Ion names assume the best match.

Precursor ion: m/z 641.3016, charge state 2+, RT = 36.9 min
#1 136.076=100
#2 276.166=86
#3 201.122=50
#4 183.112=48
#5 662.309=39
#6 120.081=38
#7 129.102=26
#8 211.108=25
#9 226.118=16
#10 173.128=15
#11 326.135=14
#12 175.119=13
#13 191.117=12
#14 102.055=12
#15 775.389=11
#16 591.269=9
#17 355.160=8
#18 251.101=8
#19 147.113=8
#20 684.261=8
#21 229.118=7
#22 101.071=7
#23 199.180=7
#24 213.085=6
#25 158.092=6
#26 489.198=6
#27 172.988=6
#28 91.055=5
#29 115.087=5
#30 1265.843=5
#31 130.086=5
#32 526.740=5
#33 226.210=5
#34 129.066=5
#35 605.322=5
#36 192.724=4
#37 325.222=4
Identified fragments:
  175.119 y1 +R
  276.166 y2 +T
  591.269 y5 +AED
  662.309 y6 +A
  775.389 y7 +I
  229.118 b2 +EV
  158.092 y1-NH3
  211.108 b2-H2O
  326.135 b3-H2O
  489.198 b4-H2O
  102.055 a1
  201.122 a2
  136.076 imm(Y)
First choice: EVDYIAAEDTR
How sure: confident, 99%
Mods: none
Calculated monoisotopic mass: 1280.5885 Da
Bonds covered: 6 of 10
Taxon: Priestia megaterium
Precursor neutral mass: 1280.589 Da

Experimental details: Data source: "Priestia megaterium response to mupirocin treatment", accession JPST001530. Material from Priestia megaterium NBRC 15308 = ATCC 14581 was analysed. Sample conditions: strain: NBRC 15308 (ATCC 14581). The protease used was trypsin. Data acquired on Q Exactive.